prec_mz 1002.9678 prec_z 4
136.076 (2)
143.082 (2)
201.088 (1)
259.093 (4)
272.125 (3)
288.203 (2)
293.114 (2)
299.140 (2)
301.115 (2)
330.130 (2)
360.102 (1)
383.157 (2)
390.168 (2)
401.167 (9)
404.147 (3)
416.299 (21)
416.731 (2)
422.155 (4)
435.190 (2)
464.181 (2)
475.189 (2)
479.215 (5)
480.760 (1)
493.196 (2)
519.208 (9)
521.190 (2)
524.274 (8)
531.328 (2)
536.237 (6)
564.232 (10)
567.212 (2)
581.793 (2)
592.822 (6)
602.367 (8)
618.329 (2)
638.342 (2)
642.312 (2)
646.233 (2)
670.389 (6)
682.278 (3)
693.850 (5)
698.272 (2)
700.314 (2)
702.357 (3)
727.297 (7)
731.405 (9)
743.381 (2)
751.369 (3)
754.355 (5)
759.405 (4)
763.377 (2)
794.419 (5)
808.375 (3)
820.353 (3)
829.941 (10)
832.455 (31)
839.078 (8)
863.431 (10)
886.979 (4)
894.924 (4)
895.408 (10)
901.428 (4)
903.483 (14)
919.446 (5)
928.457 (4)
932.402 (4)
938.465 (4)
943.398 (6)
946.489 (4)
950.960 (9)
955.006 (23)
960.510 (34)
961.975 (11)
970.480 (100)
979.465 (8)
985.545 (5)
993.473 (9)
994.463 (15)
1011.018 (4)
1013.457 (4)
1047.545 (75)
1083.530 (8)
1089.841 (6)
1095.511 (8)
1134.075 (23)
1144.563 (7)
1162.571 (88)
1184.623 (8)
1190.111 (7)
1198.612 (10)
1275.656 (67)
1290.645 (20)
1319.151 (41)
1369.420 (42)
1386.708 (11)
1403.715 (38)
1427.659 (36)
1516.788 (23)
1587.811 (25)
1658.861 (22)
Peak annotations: 416.299 y3 +IRK | 531.328 y4 +D | 602.367 y5 +A | 731.405 y6 +E | 832.455 y7 +T | 416.731 y7²⁺ | 903.483 y8 +A | 960.510 y9 +G | 480.760 y9²⁺ | 1047.545 y10 +S | 524.274 y10²⁺ | 1162.571 y11 +D | 581.793 y11²⁺ | 1275.656 y12 +L | 638.342 y12²⁺ | 1403.715 y13 +Q | 702.357 y13²⁺ | 1516.788 y14 +L | 1587.811 y15 +A | 794.419 y15²⁺ | 1658.861 y16 +A | 829.941 y16²⁺ | 955.006 y18²⁺ +HL | 1134.075 y21²⁺ +TEQ | 1290.645 y24²⁺ +GQQ | 1319.151 y25²⁺ +G | 143.082 b2 +AA | 272.125 b3 +E | 401.167 b4 +E | 564.232 b5 +Y | 727.297 b6 +Y | 1144.563 y11-H2O | 1386.708 y13-NH3 | 693.850 y13-NH3²⁺ | 946.489 y18-NH3²⁺ | 383.157 b4-H2O | 536.237 a5 | 201.088 AE internal | 259.093 EE internal | 293.114 EY internal | 301.115 GQD internal | 330.130 AEE internal | 360.102 DED internal | 404.147 EEY-H2O internal | 422.155 EEY internal | 464.181 YGQD internal | 493.196 AEEY internal | 136.076 imm. Y
First choice: AAEEYYGQDEDTGGQQTEQHLAALQLDSGATEADIRK (confident)
Calculated mass: 4007.8257 Da; Error: +4.1 ppm; Matched intensity: 62%; Backbone bonds with an ion: 23 of 36; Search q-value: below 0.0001; Protein: DnaJ domain-containing protein (BN1205_023720, B6KJQ3); Species: Toxoplasma gondii; Measured neutral mass: 4007.842 Da; Residues the ladder does not order: G7-T12, G14-Q16, T17-Q19, H20-L21, I35-K37

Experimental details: Species in the dataset: Homo sapiens and Toxoplasma gondii RH. Sample details: strain: RH AP2XII-1 mAID / AP2XI-2 mAID; material: infected human foreskin fibroblast cells; genotype: AP2XII-1 and AP2XI-2 conditional double knockdown (auxin-inducible degron); treatment: indole-3-acetic acid (AP2 depletion); time: 48 h; medium: DMEM with 10% fetal bovine serum. The digest was prepared with trypsin. Spectra were acquired on Q Exactive HF.